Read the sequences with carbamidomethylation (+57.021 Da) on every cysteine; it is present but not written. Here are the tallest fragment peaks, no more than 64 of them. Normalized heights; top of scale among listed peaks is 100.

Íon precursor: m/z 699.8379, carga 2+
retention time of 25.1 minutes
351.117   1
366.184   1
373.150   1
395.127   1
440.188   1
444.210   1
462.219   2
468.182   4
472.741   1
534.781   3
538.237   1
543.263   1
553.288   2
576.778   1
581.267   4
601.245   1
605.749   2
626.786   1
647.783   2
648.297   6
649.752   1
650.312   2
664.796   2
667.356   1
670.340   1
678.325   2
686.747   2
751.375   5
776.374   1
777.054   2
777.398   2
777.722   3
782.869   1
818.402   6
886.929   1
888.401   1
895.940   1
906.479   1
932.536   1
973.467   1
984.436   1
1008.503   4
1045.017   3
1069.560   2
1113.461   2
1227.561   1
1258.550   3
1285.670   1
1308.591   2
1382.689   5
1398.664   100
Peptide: TNDHIAVWEGEK - almost certain
Mass error: +2.6 ppm
Share of listed intensity explained: 67%
Bonds covered: 6 of 11
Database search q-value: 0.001
Neutral mass: 1397.661 Da
Specificity: one end was not made by the enzyme
Order taken from the database: T1-D3, A6-V7, E9-E11
Peak annotations:
440.188  a4
444.210  y4-H2O
462.219  y4
468.182  b4
534.781  y9++
581.267  b5
626.786  b11++
648.297  y5
751.375  b7
818.402  y7
1398.664  prec

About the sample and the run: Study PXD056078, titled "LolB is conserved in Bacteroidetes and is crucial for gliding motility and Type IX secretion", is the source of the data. The analysed material came from Flavobacterium johnsoniae. Digested with trypsin. For these measurements the instrument was timsTOF Pro.